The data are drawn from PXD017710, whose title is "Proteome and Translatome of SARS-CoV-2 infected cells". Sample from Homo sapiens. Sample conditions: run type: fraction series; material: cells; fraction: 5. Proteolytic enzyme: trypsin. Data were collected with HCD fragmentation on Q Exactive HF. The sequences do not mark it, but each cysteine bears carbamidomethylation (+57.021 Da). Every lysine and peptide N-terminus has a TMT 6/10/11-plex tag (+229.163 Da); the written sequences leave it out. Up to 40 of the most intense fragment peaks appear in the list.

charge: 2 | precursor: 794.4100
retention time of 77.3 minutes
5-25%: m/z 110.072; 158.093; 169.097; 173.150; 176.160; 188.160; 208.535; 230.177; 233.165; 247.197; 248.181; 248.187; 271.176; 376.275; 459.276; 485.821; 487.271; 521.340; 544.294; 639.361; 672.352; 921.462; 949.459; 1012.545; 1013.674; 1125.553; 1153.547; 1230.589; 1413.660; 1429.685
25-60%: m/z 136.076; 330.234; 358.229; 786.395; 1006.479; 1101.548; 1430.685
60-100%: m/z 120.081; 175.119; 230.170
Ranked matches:
1. QEGQNYGFFLR: very high, 99%
PTMs: only the fixed ones
Chemical formula: C70[13C]4H107N18[15N]O20
Calculated mass: 1586.8044 Da
Intensity explained: 72%
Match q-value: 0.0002
Organism: Homo sapiens
Measured neutral mass: 1586.805 Da
Assignments: cleaved tag = 230.170, Imm-F = 120.081, y1 = 175.119, b5 = 786.395, b7 = 1006.479, b1 = 358.229, Imm-Y = 136.076, y9 = 1101.548, a1 = 330.234, b2 = 487.271, b4 = 672.352, y1-NH3 = 158.093, y10 = 1230.589, b8 = 1153.547, a2 = 459.276, b3 = 544.294, y2-NH3 = 271.176, b6 = 949.459, a8 = 1125.553, y5 = 639.361, a6 = 921.462